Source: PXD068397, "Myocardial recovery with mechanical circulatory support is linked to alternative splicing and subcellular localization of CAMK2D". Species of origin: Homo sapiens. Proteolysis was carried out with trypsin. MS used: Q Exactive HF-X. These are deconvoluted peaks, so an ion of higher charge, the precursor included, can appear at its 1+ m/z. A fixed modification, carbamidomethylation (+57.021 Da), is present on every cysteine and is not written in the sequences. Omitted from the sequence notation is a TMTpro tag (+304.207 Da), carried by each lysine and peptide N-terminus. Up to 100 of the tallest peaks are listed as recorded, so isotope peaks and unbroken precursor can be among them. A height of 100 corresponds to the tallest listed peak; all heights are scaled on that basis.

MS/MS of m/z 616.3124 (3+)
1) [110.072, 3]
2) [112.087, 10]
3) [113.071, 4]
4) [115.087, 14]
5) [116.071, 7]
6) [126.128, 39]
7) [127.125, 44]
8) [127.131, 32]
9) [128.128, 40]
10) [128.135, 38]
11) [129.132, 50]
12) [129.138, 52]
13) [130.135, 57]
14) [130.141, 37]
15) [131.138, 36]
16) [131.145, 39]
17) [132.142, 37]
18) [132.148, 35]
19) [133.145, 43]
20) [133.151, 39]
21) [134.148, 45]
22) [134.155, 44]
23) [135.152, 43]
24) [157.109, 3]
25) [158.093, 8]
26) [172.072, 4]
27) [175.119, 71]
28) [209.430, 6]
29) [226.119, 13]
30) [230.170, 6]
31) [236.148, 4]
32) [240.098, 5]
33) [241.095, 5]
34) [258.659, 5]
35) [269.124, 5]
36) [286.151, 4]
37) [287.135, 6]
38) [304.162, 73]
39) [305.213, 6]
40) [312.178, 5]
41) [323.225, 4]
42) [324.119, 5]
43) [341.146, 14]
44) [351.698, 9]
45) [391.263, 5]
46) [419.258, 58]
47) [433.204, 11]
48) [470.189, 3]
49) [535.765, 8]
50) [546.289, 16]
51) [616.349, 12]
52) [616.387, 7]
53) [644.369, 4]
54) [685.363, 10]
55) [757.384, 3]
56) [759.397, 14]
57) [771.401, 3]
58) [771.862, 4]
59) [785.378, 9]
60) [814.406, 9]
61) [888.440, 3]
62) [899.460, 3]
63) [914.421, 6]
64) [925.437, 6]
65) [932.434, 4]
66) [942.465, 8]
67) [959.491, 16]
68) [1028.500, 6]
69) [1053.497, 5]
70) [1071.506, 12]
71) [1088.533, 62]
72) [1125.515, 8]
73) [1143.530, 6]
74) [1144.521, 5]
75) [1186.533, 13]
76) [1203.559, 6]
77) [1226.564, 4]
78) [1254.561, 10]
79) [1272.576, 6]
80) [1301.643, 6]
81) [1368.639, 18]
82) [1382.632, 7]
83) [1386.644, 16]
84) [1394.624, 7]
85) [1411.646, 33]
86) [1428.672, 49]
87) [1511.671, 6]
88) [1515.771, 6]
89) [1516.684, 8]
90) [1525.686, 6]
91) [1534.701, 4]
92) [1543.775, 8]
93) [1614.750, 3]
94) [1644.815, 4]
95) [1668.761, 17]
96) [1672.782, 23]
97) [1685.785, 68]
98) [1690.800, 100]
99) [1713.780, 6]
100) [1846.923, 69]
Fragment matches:
* 112.09 = R-17 immonium
* 126.13 = tag reporter
* 127.13 = tag reporter
* 127.13 = tag reporter
* 128.13 = tag reporter
* 128.14 = tag reporter
* 129.13 = tag reporter
* 129.14 = tag reporter
* 130.14 = tag reporter
* 130.14 = tag reporter
* 131.14 = tag reporter
* 131.15 = tag reporter
* 132.14 = tag reporter
* 132.15 = tag reporter
* 133.15 = tag reporter
* 133.15 = tag reporter
* 134.15 = tag reporter
* 134.16 = tag reporter
* 135.15 = tag reporter
* 157.11 = y1-18
* 158.09 = y1-17
* 175.12 = y1
* 226.12 = int. PQ
* 286.15 = y2-18
* 287.14 = y2-17
* 304.16 = y2
* 305.21 = cleaved tag
* 341.15 = int. PQD
* 351.70 = y5(2+)
* 391.26 = a1
* 419.26 = b1
* 433.20 = y3
* 470.19 = int. PQDE
* 535.77 = y8-18(2+)
* 546.29 = y4
* 644.37 = b3
* 685.36 = y5-17
* 759.40 = b4
* 814.41 = y6-17
* 888.44 = b5
* 942.47 = y7-17
* 959.49 = y7
* 1071.51 = y8-17
* 1088.53 = y8
* 1186.53 = y9-17
* 1203.56 = y9
* 1301.64 = b8
* 1411.65 = y11-17
* 1428.67 = y11
* 1515.77 = a10
* 1543.78 = b10
* 1846.92 = parent
Best hit: NPQDEQERIEER
Est. probability: 99%
Could also be: none
Formula: C69[13C]7H124N22[15N]2O29; Calculated monoisotopic mass: 1845.9142 Da; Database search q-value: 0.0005; Observed mass: 1845.915 Da